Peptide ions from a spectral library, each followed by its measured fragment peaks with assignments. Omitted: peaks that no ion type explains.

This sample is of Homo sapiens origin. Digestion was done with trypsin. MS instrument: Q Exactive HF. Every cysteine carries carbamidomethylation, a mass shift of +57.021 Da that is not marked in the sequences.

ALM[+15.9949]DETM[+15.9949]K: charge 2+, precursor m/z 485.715
Peak: 86.097 / 54 <imm(L/I)>
Peak: 129.102 / 15 <y1-H2O>
Peak: 147.113 / 12 <y1>
Peak: 157.134 / 100 <a2>
Peak: 185.127 / 18 <b2>
Peak: 395.196 / 11 <y3>
Peak: 524.238 / 12 <y4>
Peak: 639.262 / 13 <y5>
Est. probability: 99%

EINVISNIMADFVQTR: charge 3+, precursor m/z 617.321
Peak: 175.119 / 13 <y1>
Peak: 215.139 / 12 <a2>
Peak: 276.163 / 9 <y2>
Peak: 339.166 / 16 <b3-H2O>
Peak: 357.172 / 12 <b3>
Peak: 404.226 / 14 <y3>
Peak: 438.231 / 12 <b4-H2O>
Peak: 456.243 / 13 <b4>
Peak: 503.296 / 33 <y4>
Peak: 650.359 / 42 <y5>
Peak: 765.390 / 62 <y6>
Peak: 836.421 / 100 <y7>
Peak: 883.489 / 15 <b8>
Peak: 967.462 / 39 <y8>
Est. probability: 99%

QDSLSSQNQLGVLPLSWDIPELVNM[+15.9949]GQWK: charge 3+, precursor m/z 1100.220
Peak: 227.102 / 7 <PE internal>
Peak: 280.166 / 7 <PLS-H2O internal>
Peak: 298.176 / 10 <PLS internal>
Peak: 302.111 / 2 <WD internal>
Peak: 340.188 / 7 <IPE internal>
Peak: 389.143 / 9 <SWD internal>
Peak: 411.259 / 4 <LPLS internal>
Peak: 439.258 / 2 <PELV internal>
Peak: 444.210 / 3 <b4>
Peak: 518.271 / 6 <y4>
Peak: 599.282 / 37 <PLSWD internal>
Peak: 609.302 / 14 <y10^2+>
Peak: 665.300 / 2 <y5>
Peak: 712.365 / 22 <PLSWDI internal>
Peak: 715.348 / 6 <y6-CH4SO>
Peak: 779.349 / 19 <y6>
Peak: 860.373 / 2 <b8>
Peak: 878.417 / 15 <y7>
Peak: 964.980 / 4 <y16^2+>
Peak: 965.483 / 5 <y16^2+ M+1>
Peak: 971.405 / 6 <b9-NH3>
Peak: 988.433 / 6 <b9>
Peak: 991.503 / 11 <y8>
Peak: 1084.491 / 7 <b10-NH3>
Peak: 1120.552 / 6 <y9>
Peak: 1153.598 / 32 <y10-CH4SO>
Peak: 1158.542 / 5 <b11>
Peak: 1200.573 / 7 <y10-NH3>
Peak: 1217.597 / 100 <y10>
Peak: 1239.586 / 9 <b12-H2O>
Peak: 1257.614 / 12 <b12>
Peak: 1330.683 / 10 <y11>
Peak: 1352.682 / 9 <b13-H2O>
Peak: 1353.673 / 14 <b13-NH3>
Peak: 1370.696 / 19 <b13>
Peak: 1381.712 / 5 <y12-CH4SO>
Peak: 1445.712 / 12 <y12>
Peak: 1631.787 / 8 <y13>
Peak: 1718.811 / 6 <y14>
Est. probability: 99%

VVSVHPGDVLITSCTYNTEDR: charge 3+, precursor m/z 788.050
Peak: 171.150 / 8 <a2>
Peak: 175.119 / 28 <y1>
Peak: 199.144 / 9 <b2>
Peak: 290.145 / 12 <y2>
Peak: 522.300 / 10 <b5>
Peak: 634.278 / 26 <y5>
Peak: 797.336 / 45 <y6>
Peak: 890.468 / 42 <b9>
Peak: 898.383 / 64 <y7>
Peak: 1003.557 / 100 <b10>
Peak: 1058.416 / 45 <y8>
Peak: 1116.635 / 34 <b11>
Peak: 1145.451 / 47 <y9>
Peak: 1246.500 / 60 <y10>
Est. probability: 99%